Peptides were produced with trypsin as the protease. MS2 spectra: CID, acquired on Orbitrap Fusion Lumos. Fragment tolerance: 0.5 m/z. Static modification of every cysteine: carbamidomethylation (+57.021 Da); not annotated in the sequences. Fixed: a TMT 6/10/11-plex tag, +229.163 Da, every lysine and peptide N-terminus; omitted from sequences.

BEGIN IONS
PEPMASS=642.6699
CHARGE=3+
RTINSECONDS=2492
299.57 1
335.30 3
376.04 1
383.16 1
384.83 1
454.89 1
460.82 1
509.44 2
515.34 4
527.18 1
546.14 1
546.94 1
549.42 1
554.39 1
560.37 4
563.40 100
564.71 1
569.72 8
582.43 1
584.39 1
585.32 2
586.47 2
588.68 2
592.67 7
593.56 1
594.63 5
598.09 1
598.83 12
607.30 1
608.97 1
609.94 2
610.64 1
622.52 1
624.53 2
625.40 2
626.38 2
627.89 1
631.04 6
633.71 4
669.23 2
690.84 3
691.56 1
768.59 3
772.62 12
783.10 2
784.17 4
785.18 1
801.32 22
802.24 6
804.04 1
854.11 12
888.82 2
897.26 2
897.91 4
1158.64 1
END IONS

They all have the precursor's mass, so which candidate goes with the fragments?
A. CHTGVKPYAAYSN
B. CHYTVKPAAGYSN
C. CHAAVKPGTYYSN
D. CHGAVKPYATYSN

C = CHAAVKPGTYYSN. Tally of matched b and y ions: 9 for A, 8 for B, 16 for C and 8 for D.

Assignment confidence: 99%
Peaks accounted for:
b4^2+: 335.30
b6^2+: 563.40
b11^3+: 569.72
b12^3+: 598.83
b9^2+: 690.84
b10^2+: 772.62
y7: 801.32
y7 iso1: 802.24
b11^2+: 854.11
b12^2+: 897.91